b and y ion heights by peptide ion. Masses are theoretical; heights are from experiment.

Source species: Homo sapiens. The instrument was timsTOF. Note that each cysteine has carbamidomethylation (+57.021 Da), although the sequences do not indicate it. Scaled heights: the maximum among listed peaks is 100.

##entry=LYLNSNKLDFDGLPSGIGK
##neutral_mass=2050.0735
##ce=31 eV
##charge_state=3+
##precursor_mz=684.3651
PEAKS
(277.155,55) [b2]
(279.666,25) [y6++]
(336.208,36) [y7++]
(390.239,35) [b3]
(461.272,11) [y5]
(495.766,47) [y10++]
(504.282,14) [b4]
(558.325,100) [y6]
(591.314,15) [b5]
(604.819,35) [b10++]
(609.822,36) [y12++]
(662.333,30) [b11++]
(671.409,15) [y7]
(690.843,37) [b12++]
(705.357,21) [b6]
(728.430,50) [y8]
(730.891,14) [y14++]
(774.407,30) [y15++]
(831.428,17) [y16++]
(833.452,18) [b7]
(843.457,26) [y9]
(887.970,45) [y17++]
(946.536,19) [b8]
(969.502,14) [y18++]
(990.525,8) [y10]
(1061.563,21) [b9]
(1105.552,11) [y11]
(1208.631,9) [b10]
(1218.636,13) [y12]
(1346.731,13) [y13]
(1380.679,14) [b12]
(1460.774,16) [y14]
$$$$

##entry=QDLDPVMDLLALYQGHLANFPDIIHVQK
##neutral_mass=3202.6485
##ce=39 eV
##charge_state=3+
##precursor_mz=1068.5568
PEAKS
(357.177,27) [b3]
(472.204,41) [b4]
(511.299,41) [y4]
(668.325,34) [b6]
(737.467,55) [y6]
(799.365,69) [b7]
(940.494,30) [y16++]
(949.547,100) [y8]
(997.506,50) [b18++]
(1032.555,64) [y18++]
(1128.062,76) [b20++]
(1176.588,44) [b21++]
(1318.207,38) [y23++]
(1366.733,40) [y24++]
(1394.779,44) [y12]
$$$$

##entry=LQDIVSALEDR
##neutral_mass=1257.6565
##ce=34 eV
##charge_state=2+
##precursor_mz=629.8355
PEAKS
(242.150,23) [b2]
(290.146,18) [y2]
(357.177,100) [b3]
(419.188,45) [y3]
(470.261,25) [b4]
(532.273,42) [y4]
(569.329,19) [b5]
(603.310,66) [y5]
(656.361,23) [b6]
(690.342,87) [y6]
(727.398,41) [b7]
(789.410,86) [y7]
(902.494,18) [y8]
(969.525,19) [b9]
(1017.521,13) [y9]
(1145.580,13) [y10]
$$$$

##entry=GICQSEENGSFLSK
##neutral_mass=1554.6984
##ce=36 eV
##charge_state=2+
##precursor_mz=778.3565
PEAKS
(234.145,65) [y2]
(331.143,100) [b3]
(347.229,56) [y3]
(459.202,63) [b4]
(494.297,89) [y4]
(546.234,55) [b5]
(581.329,23) [y5]
(638.351,85) [y6]
(675.277,31) [b6]
(752.394,90) [y7]
(804.319,23) [b7]
(881.436,38) [y8]
(918.362,65) [b8]
(1010.479,22) [y9]
(1062.416,44) [b10]
(1097.511,92) [y10]
(1209.484,21) [b11]
(1225.570,49) [y11]
(1322.568,30) [b12]
(1385.600,29) [y12]
(1409.600,57) [b13]
$$$$

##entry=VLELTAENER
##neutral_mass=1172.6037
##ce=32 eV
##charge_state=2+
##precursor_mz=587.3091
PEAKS
(304.162,57) [y2]
(342.202,67) [b3]
(418.204,58) [y3]
(547.247,100) [y4]
(618.284,38) [y5]
(627.371,61) [b6]
(719.332,35) [y6]
(756.414,23) [b7]
(832.416,70) [y7]
(961.458,45) [y8]
(999.499,40) [b9]
(1074.543,38) [y9]
$$$$

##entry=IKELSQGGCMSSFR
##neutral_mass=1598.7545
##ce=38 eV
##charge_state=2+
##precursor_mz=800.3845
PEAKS
(322.187,64) [y2]
(371.229,86) [b3]
(409.219,72) [y3]
(496.251,81) [y4]
(699.404,100) [b6]
(756.425,48) [b7]
(844.344,31) [y7]
(901.365,90) [y8]
(1029.424,31) [y9]
(1116.456,24) [y10]
(1191.550,58) [b11]
(1358.583,56) [y12]
$$$$